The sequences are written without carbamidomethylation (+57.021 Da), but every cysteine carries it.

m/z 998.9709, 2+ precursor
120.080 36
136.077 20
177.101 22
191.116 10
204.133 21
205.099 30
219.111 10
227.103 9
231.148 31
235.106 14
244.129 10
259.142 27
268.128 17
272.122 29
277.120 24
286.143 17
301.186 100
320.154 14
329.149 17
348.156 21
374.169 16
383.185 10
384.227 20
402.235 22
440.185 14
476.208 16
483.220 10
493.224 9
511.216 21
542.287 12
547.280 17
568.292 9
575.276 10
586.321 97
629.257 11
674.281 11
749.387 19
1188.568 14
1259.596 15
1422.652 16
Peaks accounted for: 120.080: imm(F); 136.077: imm(Y); 177.101: a2; 191.116: AF-CO internal; 204.133: y2; 205.099: b2; 219.111: AF internal; 235.106: YA internal; 272.122: VDG internal; 277.120: FE internal; 301.186: y3; 348.156: AFE internal; 384.227: y4-H2O; 402.235: y4; 476.208: b5; 511.216: YAFE internal; 575.276: b6; 586.321: y6; 749.387: y7; 1188.568: y10; 1259.596: y11; 1422.652: y12
Call: GFVDGVYAFEYYPSTPGK
Confidence: confident
Elemental formula: C96H129N19O28 | Share of listed intensity explained: 69% | Bonds covered: 10 of 17 | Source protein: Filamin B (FLNB, A0A5F9CIE4) | Position in protein: 505-522

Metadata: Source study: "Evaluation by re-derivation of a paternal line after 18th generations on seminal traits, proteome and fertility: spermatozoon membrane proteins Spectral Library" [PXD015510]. The sample material stems from Oryctolagus cuniculus cuniculus. The digest was prepared with trypsin. The measurements were made on TripleTOF 5600.